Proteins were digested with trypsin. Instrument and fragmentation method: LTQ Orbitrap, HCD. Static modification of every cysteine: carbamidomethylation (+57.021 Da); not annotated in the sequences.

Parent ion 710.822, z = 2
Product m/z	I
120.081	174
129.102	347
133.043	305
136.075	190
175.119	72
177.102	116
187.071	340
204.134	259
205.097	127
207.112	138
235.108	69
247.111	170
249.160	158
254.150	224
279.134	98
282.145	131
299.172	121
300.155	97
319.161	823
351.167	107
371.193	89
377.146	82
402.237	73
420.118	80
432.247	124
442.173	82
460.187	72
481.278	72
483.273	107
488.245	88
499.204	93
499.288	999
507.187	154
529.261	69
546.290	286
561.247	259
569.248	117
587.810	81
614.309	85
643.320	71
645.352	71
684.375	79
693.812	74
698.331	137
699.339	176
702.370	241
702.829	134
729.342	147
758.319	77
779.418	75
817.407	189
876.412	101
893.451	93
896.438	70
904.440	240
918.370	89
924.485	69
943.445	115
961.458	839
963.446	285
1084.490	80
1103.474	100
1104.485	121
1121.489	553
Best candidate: EGICGSDGVNIN(deam)GK
Probability correct: 0.99
Modified residues: deamidation on N12; Calculated monoisotopic mass: 1419.6300 Da; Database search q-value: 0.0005; Precursor neutral mass: 1419.629 Da; Order taken from the database: E1-G2, D7-G8, G13-K14
What each peak is:
mz,ion
961.458,y(10)
319.161,y(3)
1121.489,y(11)
129.102,y(1)-H2O
187.071,b(2)
133.043,imm(C(cam))
546.290,y(5)
204.134,y(2)
561.247,y(11)++
904.440,y(9)
817.407,y(8)
282.145,b(3)-H2O
432.247,y(4)
1104.485,y(11)-H2O isotope
943.445,y(10)-H2O
1103.474,y(11)-H2O
300.155,b(3)
442.173,b(4)-H2O
420.118,internal-CGSD
460.187,b(4)
645.352,y(6)
529.261,y(5)-NH3